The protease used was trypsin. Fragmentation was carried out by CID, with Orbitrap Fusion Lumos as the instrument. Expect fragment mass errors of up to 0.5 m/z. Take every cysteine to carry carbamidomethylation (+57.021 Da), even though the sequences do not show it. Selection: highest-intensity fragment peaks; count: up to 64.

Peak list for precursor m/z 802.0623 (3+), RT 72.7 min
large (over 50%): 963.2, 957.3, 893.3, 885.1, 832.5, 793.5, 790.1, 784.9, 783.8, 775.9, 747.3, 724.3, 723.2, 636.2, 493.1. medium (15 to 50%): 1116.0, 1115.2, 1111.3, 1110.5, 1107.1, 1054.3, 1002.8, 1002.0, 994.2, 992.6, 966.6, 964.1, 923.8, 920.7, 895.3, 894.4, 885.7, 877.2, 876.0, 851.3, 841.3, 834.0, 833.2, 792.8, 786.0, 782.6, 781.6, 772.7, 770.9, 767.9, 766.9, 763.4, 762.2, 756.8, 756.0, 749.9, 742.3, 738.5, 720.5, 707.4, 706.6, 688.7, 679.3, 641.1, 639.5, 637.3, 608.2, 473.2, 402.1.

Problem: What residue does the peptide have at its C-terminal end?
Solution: Arginine (R).

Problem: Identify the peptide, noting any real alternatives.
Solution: DLDHTDASATVTAGGVGLSYANIR [99%]

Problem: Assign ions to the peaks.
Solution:
  402.1 y3
  473.2 y4
  636.2 y5
  637.3 y5 M+1
  706.6 b15^2
  723.2 y6
  724.3 y6 M+1
  775.9 y16^2 or b17-18^2
  784.9 b17^2
  841.3 b18^2
  885.1 b19^2
  893.3 y8
  894.4 y8 M+1
  966.6 b20^2
  1002.0 b21^2